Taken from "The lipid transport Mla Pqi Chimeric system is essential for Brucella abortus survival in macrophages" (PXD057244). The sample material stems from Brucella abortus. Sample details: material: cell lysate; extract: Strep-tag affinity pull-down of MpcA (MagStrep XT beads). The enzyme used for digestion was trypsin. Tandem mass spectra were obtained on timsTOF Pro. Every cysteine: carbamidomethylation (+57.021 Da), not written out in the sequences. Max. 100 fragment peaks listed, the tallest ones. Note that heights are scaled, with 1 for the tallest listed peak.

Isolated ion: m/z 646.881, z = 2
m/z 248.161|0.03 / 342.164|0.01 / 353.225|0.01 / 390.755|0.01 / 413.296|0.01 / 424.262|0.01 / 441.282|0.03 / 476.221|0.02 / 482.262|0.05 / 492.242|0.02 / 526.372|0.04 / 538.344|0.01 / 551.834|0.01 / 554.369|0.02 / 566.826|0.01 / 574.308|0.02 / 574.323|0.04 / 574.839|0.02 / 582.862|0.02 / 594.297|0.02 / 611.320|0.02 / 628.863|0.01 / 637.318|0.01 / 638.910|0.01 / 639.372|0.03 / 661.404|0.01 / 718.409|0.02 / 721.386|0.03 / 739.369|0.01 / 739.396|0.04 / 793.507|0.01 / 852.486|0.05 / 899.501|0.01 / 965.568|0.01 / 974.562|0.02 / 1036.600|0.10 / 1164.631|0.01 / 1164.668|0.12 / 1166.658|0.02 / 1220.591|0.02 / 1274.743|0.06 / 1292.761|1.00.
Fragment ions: 248.161 = y2 | 482.262 = y4 | 739.396 = y6 | 852.486 = y7 | 965.568 = y8 | 1036.600 = y9 | 1164.668 = y10 | 441.282 = b4 | 554.369 = b5 | 974.562 = b8 | 721.386 = y6-H2O | 574.323 = y10-NH3++ | 424.262 = b4-NH3 | 793.507 = b7-H2O | 526.372 = a5 | 1292.761 = prec
Top hit: KQALIKEYATK (confidence 99%)
Matched intensity: 78%; Measured neutral mass: 1291.747 Da; Order not fixed by the main ion series: K6-E7, T10-K11